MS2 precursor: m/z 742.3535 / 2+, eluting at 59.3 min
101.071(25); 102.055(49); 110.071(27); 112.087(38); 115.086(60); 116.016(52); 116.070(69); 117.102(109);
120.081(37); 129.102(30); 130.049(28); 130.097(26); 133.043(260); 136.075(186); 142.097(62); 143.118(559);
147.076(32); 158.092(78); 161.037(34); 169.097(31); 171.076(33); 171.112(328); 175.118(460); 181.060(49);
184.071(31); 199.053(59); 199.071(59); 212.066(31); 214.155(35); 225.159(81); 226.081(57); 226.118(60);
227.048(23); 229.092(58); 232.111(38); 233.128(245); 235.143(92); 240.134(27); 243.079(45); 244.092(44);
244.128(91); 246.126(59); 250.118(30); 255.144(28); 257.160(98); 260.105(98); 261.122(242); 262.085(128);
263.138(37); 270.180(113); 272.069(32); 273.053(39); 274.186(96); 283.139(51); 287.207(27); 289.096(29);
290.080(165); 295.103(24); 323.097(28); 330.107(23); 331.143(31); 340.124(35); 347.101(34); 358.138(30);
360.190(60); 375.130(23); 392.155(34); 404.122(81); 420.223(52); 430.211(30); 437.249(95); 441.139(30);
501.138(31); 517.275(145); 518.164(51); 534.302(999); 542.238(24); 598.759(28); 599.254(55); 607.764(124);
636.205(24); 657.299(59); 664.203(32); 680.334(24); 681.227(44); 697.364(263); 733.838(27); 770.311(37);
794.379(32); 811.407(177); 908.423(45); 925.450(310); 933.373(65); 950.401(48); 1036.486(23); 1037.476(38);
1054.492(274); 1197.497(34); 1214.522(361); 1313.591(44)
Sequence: GLVC(cam)ENNYPYVR - almost certain
PTMs: carbamidomethylation on C4; Bond coverage: 10 of 11; Observed mass: 1482.692 Da; Order taken from the database: G1-L2
Explained peaks:
102.055 → imm E
112.087 → imm R-NH3
133.043 → imm C(cam)
136.075 → imm Y
143.118 → a(2)+
158.092 → y(1)-NH3+
171.112 → b(2)+
175.118 → y(1)+
226.081 → int. EN-H2O
229.092 → int. NN
232.111 → int. VC(cam)-CO
233.128 → int. YP-CO
235.143 → int. YV-CO
244.092 → int. EN
257.160 → y(2)-NH3+
260.105 → int. VC(cam)
261.122 → int. YP
262.085 → int. C(cam)E-CO
263.138 → int. YV
270.180 → b(3)+
272.069 → int. C(cam)E-H2O
274.186 → y(2)+
290.080 → int. C(cam)E
340.124 → int. ENN-H2O
358.138 → int. ENN
360.190 → int. PYV
392.155 → int. NNY
404.122 → int. C(cam)EN
420.223 → y(3)-NH3+
430.211 → b(4)+
437.249 → y(3)+
517.275 → y(4)-NH3+
518.164 → int. C(cam)ENN
534.302 → y(4)+
598.759 → y(9)-H2O++
599.254 → y(9)-NH3++
607.764 → y(9)++
657.299 → y(10)++
680.334 → y(5)-NH3+
697.364 → y(5)+
733.838 → prec-NH3++
770.311 → b(7)-NH3+
794.379 → y(6)-NH3+
811.407 → y(6)+
908.423 → y(7)-NH3+
925.450 → y(7)+
933.373 → b(8)-NH3+
950.401 → b(8)+
1036.486 → y(8)-H2O+
1054.492 → y(8)+
1197.497 → y(9)-NH3+
1214.522 → y(9)+
1313.591 → y(10)+

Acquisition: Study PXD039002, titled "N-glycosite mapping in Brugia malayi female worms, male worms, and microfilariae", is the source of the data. The sample derives from Brugia malayi. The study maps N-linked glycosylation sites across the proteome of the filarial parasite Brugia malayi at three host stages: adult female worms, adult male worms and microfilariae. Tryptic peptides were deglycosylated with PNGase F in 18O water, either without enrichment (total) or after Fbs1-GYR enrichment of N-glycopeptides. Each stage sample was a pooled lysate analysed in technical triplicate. Sample conditions: material: microfilariae; time: microfilariae; treatment: PNGase F deglycosylation in 18O water; extract: total tryptic peptides (no enrichment). The digest was prepared with trypsin. Note that the data were acquired on Q Exactive with HCD fragmentation.